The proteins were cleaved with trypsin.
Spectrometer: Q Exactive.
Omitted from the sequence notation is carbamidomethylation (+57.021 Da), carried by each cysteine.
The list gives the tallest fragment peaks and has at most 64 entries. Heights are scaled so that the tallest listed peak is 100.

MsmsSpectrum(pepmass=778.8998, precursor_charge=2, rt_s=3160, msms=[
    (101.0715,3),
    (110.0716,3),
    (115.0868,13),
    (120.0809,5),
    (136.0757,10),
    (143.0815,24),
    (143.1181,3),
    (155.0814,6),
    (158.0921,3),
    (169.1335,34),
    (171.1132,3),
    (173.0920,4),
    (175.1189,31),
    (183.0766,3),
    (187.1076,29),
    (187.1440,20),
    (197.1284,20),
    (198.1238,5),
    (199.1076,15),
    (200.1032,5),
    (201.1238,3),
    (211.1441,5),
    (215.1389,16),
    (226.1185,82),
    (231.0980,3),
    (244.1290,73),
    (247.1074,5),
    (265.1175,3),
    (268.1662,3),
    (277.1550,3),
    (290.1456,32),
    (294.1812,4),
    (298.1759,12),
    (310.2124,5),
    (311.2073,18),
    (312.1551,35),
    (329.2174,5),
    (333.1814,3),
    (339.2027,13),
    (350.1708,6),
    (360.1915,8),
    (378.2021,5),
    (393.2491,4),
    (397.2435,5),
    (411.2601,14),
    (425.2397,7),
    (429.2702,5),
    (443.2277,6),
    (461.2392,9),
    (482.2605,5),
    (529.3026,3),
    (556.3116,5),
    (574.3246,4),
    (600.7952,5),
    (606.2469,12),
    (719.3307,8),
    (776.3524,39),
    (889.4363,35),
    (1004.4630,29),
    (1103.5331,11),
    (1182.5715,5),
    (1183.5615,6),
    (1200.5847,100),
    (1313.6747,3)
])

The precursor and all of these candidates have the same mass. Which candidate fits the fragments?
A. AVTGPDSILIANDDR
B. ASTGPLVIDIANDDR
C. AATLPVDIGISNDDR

C
How many b and y ions match? 3 for A, 2 for B and 13 for C.

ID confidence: confident, 99%
Assignments: 115.0868 (a2), 143.0815 (b2), 143.1181 (int. IG-CO), 155.0814 (int. AT-H2O), 158.0921 (y1-NH3), 169.1335 (int. PV-CO), 171.1132 (int. IG), 173.0920 (int. AT), 175.1189 (y1), 187.1440 (int. TL-CO), 197.1284 (int. PV), 201.1238 (int. IS), 211.1441 (int. LP), 215.1389 (int. TL), 226.1185 (b3-H2O), 244.1290 (b3), 290.1456 (y2), 310.2124 (int. LPV), 312.1551 (int. PVD), 339.2027 (b4-H2O), 411.2601 (int. TLPV), 425.2397 (int. LPVD), 482.2605 (int. PVDIG), 600.7952 (y11++), 606.2469 (y5), 719.3307 (y6), 776.3524 (y7), 889.4363 (y8), 1004.4630 (y9), 1103.5331 (y10), 1182.5715 (y11-H2O), 1183.5615 (y11-NH3), 1200.5847 (y11), 1313.6747 (y12)